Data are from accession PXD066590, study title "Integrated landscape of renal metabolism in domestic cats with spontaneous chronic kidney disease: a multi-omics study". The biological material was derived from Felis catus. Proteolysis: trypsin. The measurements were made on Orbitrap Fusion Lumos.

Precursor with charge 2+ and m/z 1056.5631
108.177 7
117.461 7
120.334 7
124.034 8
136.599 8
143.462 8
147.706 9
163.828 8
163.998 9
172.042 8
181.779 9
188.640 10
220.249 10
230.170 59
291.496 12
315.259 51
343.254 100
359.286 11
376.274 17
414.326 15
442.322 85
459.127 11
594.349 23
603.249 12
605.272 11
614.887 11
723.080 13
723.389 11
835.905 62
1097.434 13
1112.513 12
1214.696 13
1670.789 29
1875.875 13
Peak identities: 230.17 intact tag; 315.26 a1; 343.25 b1; 376.27 y1; 414.33 a2; 442.32 b2; 594.35 y3; 723.39 y4; 835.91 y12++; 1670.79 y12
Ranking: {"[TMT6plex]-IVPPQNFSNYESMK[TMT6plex]": "90%"}
Elemental formula: C90[13C]8H152N20[15N]2O27S; Matched intensity: 65%; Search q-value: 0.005; From protein: medium-chain acyl-CoA ligase (ACSM3, A0ABI7Z2V9); Residues: 34-47; Species: Felis catus; Neutral mass: 2111.112 Da; Residues the ladder does not order: P3-Y10, S12-M13